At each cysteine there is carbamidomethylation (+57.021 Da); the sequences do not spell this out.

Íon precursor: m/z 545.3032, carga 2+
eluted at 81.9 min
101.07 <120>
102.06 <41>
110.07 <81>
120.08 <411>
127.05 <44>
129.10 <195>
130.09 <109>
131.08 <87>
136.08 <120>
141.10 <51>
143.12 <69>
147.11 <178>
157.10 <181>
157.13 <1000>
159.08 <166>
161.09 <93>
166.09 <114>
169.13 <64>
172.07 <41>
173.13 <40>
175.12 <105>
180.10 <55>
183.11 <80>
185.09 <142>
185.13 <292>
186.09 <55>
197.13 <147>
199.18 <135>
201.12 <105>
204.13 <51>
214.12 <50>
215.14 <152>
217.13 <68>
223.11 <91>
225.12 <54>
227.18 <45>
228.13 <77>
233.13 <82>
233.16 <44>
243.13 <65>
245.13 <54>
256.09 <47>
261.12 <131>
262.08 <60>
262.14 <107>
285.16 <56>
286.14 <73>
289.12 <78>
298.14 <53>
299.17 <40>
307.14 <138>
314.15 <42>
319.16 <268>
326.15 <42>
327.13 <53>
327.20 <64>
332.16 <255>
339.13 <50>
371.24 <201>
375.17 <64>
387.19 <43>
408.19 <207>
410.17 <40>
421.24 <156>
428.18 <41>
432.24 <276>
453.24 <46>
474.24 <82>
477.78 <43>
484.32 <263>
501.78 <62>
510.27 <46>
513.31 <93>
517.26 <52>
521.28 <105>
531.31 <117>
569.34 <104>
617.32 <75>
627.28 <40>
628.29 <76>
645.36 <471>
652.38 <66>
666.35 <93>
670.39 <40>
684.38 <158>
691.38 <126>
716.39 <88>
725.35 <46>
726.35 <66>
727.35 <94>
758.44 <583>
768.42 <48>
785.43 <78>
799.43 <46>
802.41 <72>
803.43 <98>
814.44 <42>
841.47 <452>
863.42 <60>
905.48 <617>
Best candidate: AIM(ox)LNVLGDK
Estimated confidence: 0.99
Chemical formula: C47H84N12O15S
Theoretical neutral mass: 1088.5900 Da
Protein match: Phosphoribosylaminoimidazole carboxylase (ADE2, Q92210)
Residues: 316-325
Taxon: Candida albicans
Observed mass: 1088.592 Da
Order not shown by the fragments: A1-I2
Interpreted peaks: 129.10 (y1-H2O), 130.09 (y1-NH3), 147.11 (y1), 157.13 (a2), 185.13 (b2), 262.14 (y2), 286.14 (int. LGD), 319.16 (y3), 327.20 (int. LNV), 332.16 (b3), 375.17 (int. M(ox)LN), 421.24 (y8-CH4SO++), 432.24 (y4), 453.24 (y8++), 474.24 (int. M(ox)LNV), 513.31 (y5-H2O), 531.31 (y5), 645.36 (y6), 758.44 (y7), 841.47 (y8-CH4SO)

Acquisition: enzyme=trypsin. The data were collected using HCD fragmentation.